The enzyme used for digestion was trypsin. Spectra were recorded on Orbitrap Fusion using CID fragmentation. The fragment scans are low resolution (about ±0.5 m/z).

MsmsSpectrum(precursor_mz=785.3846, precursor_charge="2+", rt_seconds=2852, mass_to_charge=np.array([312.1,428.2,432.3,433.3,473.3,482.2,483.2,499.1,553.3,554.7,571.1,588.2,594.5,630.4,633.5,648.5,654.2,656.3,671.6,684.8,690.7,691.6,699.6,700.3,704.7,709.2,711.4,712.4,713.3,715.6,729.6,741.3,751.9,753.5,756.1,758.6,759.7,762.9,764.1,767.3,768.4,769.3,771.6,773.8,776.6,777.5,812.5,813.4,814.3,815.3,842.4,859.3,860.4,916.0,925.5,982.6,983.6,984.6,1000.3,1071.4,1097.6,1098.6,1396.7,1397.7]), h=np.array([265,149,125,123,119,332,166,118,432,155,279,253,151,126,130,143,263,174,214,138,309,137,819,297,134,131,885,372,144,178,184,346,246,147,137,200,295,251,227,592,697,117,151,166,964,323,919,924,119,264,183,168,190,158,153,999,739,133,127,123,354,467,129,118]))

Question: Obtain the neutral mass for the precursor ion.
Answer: The expression (m/z − 1.00728) × 2 evaluates to 1568.755 Da.

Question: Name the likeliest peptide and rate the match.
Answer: GDNWDGLTGTAGIHR
Assignment confidence: confident, 99%

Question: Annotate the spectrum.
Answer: y10 (982.6), precursor-H2O^2 (776.6), y8 (812.5), y7 (711.4), y13^2 (699.6), y10 iso1 (983.6), y5 (553.3), y7 iso1 (712.4), y11 (1097.6), b7-NH3 (741.3), y4 (482.2), b5-NH3 (571.1), y2 (312.1), b5 (588.2), b8-NH3 (842.4), b8 (859.3), y9 (925.5), b10-NH3 (1000.3), b11-NH3 (1071.4), b4 (473.3), y13 (1397.7)

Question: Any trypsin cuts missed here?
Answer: It has none.